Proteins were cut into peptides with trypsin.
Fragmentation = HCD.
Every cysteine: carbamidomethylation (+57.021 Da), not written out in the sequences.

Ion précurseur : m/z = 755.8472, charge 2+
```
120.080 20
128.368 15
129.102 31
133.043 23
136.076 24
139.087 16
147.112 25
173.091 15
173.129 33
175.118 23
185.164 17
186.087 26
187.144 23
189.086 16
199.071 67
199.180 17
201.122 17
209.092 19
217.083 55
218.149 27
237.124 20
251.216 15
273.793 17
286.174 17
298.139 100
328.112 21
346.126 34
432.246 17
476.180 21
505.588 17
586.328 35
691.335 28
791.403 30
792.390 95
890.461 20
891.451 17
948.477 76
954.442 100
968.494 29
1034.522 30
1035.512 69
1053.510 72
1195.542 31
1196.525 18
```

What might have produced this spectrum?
{"DTVCSGVTGAMN[Deamidated]VAK": "99%"}

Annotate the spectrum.
298.139 is b(3)-H2O | 792.390 is y(8) | 948.477 is y(10) | 1035.512 is y(11) | 199.071 is b(2)-H2O | 217.083 is b(2) | 1195.542 is y(12) | 129.102 is y(1)-H2O | 691.335 is y(7) | 218.149 is y(2) | 147.112 is y(1) | 133.043 is immonium C(cam) | 476.180 is b(4) | 891.451 is y(9) | 201.122 is y(2)-NH3 | 432.246 is y(4) | 189.086 is a(2)

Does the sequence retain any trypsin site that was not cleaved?
There are none.